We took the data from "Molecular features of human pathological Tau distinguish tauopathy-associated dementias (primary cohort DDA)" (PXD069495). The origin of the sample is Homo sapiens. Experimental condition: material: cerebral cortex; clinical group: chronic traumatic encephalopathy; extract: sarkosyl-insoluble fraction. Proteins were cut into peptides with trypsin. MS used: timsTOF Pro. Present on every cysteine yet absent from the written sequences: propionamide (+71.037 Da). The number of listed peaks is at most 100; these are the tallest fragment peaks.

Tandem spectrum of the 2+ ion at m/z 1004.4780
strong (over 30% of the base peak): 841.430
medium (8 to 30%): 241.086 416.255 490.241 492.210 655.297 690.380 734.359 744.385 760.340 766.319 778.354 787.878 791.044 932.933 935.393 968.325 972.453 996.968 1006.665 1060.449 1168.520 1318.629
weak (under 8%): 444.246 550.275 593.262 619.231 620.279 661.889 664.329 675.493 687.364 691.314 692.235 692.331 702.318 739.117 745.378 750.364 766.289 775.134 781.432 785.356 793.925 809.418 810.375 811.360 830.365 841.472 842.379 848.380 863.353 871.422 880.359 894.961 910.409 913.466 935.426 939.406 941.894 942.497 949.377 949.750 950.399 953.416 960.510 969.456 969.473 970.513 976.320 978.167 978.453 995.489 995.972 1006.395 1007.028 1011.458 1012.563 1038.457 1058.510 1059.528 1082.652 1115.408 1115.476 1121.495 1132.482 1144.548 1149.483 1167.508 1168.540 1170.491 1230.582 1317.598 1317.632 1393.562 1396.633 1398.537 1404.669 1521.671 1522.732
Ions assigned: 416.26 (y4) | 687.36 (y6 +PC) | 744.39 (y7 +G) | 841.43 (y8 +P) | 1230.58 (y13) | 1317.63 (y14 +S) | 1404.67 (y15 +S) | 810.38 (y17 2+ +TN) | 490.24 (b5) | 691.31 (b7 +NS) | 778.35 (b8 +S) | 1167.51 (b13) | 760.34 (b8-H2O) | 935.39 (b10-NH3) | 1149.48 (b13-H2O) | 750.36 (a8) | 995.97 (precursor-NH3 2+)
Matches:
- SLSTTNSSSSSGAPGPCGLAR: 0.90
Theoretical neutral mass: 2006.9327 Da
Mass error: +4.3 ppm
Share of listed intensity explained: 29%
Cleavages seen: 9 of 20
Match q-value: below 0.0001
Species: Homo sapiens
Neutral mass: 2006.941 Da